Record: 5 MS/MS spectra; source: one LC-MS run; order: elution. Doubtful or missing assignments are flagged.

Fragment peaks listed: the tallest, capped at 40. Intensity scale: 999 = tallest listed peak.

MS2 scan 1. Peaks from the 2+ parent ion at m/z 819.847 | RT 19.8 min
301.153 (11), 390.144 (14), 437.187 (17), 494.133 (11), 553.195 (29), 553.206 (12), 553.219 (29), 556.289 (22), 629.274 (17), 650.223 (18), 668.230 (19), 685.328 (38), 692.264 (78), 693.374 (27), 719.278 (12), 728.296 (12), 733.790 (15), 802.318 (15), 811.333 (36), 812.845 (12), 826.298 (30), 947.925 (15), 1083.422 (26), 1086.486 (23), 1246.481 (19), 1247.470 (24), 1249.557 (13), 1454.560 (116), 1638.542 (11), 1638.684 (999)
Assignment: AIAHYEQSADYY[Phospho]K (very high, 98%)
Assignments:
* 1638.684 = p
* 1454.560 = y11
* 692.264 = y10++
* 685.328 = b6
* 811.333 = p-NH3++
* 826.298 = y6
* 1083.422 = y8
* 1086.486 = b10
* 556.289 = b5
* 668.230 = y4
* 1246.481 = y9
* 650.223 = y4-H2O
* 390.144 = y2
* 1249.557 = b11
* 553.206 = y3
* 719.278 = y11-NH3++

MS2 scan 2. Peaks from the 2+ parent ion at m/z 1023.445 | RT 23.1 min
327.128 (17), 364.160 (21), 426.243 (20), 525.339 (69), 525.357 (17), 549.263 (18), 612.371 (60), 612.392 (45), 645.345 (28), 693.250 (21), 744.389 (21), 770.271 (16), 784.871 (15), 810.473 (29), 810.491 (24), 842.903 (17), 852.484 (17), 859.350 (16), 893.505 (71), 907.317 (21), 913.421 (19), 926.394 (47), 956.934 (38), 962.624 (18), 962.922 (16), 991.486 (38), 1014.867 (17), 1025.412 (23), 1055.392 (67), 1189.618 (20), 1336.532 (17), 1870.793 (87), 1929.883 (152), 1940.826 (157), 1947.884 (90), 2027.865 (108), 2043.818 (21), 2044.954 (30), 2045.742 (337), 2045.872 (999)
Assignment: KPVTVSPTT[Phospho]PTS[Phospho]PTEGEAS (very low, 35%) / KPVTVSPTT[Phospho]PTSPTEGEAS[Phospho] (very low, 35%) / KPVTVSPTT[Phospho]PT[Phospho]SPTEGEAS (very low, 10%) / KPVTVSPTT[Phospho]PTSPT[Phospho]EGEAS (very low, 5%) / something unlisted (very low, 15%)
Assignments, taking the likeliest candidate:
* 2045.872 = p
* 1940.826 = b18
* 893.505 = b9-H3PO4
* 525.339 = b5
* 1055.392 = y10
* 612.371 = b6
* 926.394 = b17-H2O++
* 991.486 = b9
* 810.473 = b8
* 1336.532 = y13-H3PO4

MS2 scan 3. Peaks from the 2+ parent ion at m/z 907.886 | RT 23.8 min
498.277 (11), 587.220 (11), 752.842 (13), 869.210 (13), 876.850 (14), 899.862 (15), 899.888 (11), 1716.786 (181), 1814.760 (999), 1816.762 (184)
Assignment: RFSDS[Phospho]EGEETVPEPR (very low, 25%) / RFS[Phospho]DSEGEETVPEPR (very low, 20%) / RFSDSEGEET[Phospho]VPEPR (very low, 15%) / something unlisted (low, 40%)
Assignments, taking the likeliest candidate:
* 1814.760 = p
* 498.277 = y4

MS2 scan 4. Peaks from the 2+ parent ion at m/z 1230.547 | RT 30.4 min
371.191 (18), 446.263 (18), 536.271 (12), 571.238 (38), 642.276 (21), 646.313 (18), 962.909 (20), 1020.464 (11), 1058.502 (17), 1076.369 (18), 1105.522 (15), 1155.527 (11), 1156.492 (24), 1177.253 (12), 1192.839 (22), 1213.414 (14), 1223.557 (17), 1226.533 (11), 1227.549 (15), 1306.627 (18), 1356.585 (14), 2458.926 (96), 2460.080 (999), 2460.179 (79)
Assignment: SLFTSQPSGEAEAPQTTDS[Phospho]PTTK (low, 40%) / SLFTSQPSGEAEAPQTT[Phospho]DSPTTK (very low, 10%) / SLFTSQPSGEAEAPQT[Phospho]TDSPTTK (very low, 10%) / something unlisted (low, 40%)
Assignments, taking the likeliest candidate:
* 2460.080 = p
* 962.909 = y18++
* 646.313 = b6-H2O
* 446.263 = y4
* 1105.522 = b11
* 536.271 = b5
* 1226.533 = y11

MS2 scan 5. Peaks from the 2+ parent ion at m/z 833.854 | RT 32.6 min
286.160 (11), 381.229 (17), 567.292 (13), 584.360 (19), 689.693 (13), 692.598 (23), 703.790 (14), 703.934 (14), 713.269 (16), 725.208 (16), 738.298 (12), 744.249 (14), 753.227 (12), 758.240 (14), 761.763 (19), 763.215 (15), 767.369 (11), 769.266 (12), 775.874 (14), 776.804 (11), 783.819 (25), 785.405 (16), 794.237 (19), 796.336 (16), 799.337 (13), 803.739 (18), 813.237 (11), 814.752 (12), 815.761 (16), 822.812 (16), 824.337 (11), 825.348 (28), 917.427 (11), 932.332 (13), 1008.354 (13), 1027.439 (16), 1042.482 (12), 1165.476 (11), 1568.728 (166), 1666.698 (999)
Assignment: AKS[Phospho]EESEATSWFSK (low, 45%) / AKSEESEATS[Phospho]WFSK (very low, 5%) / something unlisted (low, 50%)
Assignments, taking the likeliest candidate:
* 1666.698 = p
* 825.348 = p-NH3++
* 567.292 = y4
* 1042.482 = y9

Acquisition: Taxonomy: Homo sapiens. The protease here was trypsin.